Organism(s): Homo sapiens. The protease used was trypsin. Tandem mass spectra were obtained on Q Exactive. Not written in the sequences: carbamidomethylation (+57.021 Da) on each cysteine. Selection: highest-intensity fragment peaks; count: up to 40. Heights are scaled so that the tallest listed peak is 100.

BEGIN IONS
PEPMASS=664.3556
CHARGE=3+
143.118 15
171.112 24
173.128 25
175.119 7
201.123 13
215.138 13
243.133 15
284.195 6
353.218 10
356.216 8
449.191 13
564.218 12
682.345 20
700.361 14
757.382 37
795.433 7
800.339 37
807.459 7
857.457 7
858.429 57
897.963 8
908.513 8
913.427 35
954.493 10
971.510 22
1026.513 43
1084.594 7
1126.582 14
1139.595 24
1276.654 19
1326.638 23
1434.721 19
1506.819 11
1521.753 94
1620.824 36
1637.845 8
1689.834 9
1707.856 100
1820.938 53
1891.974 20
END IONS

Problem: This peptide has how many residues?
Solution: Residue count: 18.

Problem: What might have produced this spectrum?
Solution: VALSVSASHLLLHVDCNR
Est. probability: 0.99

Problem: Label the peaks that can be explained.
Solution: 1707.856 [y15], 1521.753 [y13], 1820.938 [y16], 1026.513 [y8], 800.339 [y6], 1620.824 [y14], 913.427 [y7], 173.128 [internal LS-CO], 171.112 [b2], 1139.595 [y9], 1891.974 [y17], 682.345 [y11²⁺], 1276.654 [y10], 1434.721 [y12], 143.118 [a2], 201.123 [internal LS], 449.191 [y3], 564.218 [y4], 353.218 [b4-H2O], 1689.834 [y15-H2O], 175.119 [y1], 284.195 [b3]